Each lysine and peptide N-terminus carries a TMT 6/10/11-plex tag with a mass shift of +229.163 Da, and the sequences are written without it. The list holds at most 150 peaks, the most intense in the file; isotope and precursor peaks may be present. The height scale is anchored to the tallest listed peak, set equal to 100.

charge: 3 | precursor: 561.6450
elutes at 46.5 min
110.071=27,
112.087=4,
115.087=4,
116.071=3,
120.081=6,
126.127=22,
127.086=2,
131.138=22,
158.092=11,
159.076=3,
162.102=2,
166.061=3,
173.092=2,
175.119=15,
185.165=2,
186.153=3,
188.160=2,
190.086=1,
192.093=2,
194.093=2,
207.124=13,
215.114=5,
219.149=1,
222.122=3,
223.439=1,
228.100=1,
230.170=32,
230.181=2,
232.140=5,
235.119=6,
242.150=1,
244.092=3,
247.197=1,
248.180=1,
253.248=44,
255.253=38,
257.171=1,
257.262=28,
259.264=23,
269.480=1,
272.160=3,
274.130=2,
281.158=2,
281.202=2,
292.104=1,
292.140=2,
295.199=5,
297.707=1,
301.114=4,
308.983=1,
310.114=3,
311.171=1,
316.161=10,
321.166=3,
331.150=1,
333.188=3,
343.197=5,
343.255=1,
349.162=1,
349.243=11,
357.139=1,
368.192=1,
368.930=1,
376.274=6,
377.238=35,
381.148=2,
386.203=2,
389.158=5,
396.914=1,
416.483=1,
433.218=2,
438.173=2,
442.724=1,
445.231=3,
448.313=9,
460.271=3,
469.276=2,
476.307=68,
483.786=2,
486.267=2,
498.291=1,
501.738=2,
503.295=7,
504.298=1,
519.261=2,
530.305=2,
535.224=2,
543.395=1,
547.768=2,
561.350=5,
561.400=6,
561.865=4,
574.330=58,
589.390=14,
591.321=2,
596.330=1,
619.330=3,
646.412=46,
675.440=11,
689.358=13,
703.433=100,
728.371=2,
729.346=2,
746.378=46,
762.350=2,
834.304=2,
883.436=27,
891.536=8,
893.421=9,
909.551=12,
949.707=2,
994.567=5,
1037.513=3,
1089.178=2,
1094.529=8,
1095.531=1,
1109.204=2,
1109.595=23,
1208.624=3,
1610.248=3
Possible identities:
* FVIGGPHGDAGLTGR (firm, 99%)
Precursor mass error: +1.7 ppm; Intensity explained: 71%; Backbone bonds with an ion: 14 of 14; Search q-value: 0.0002; Observed mass: 1681.913 Da
Identified fragments:
- y1, 175.12
- y2, 232.14
- y3, 333.19
- y5, 503.30
- y6, 574.33
- y7, 689.36
- y8, 746.38
- y9, 883.44
- y11, 1037.51
- y11++, 519.26
- y12, 1094.53
- y12++, 547.77
- b1, 377.24
- b2, 476.31
- b3, 589.39
- b4, 646.41
- b5, 703.43
- b7++, 469.28
- b8, 994.57
- b9, 1109.60
- b11++, 619.33
- y1-NH3, 158.09
- y2-NH3, 215.11
- y3-NH3, 316.16
- y5-NH3, 486.27
- y8-H2O, 728.37
- y8-NH3, 729.35
- y9-H2O++, 433.22
- b7-H2O++, 460.27
- a1, 349.24
- a2, 448.31
- a5, 675.44
- int TG, 159.08
- int PH-CO, 207.12
- int PH, 235.12
- int AGL, 242.15
- int GDA, 244.09
- int GLT, 272.16
- int GPH, 292.14
- int GDAG, 301.11
- int HGD, 310.11
- int AGLT, 343.20
- int GGPH, 349.16
- int PHGDAG, 535.22
- Imm-H, 110.07
- Imm-R-NH3, 112.09
- Imm-F, 120.08
- intact tag, 230.17
- reporter ion, 126.13
- reporter ion, 131.14
- y5 M+1, 504.30
- y12 M+1, 1095.53

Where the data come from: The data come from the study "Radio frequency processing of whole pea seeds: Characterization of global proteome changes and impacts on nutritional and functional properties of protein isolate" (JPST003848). Sample origin: Lathyrus oleraceus subsp. oleraceus. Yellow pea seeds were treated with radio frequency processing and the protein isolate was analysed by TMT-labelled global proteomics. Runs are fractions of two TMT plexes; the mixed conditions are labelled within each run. Recorded for this sample: material: seed protein isolate. The protein sample was treated with trypsin for digestion. MS used: Q Exactive.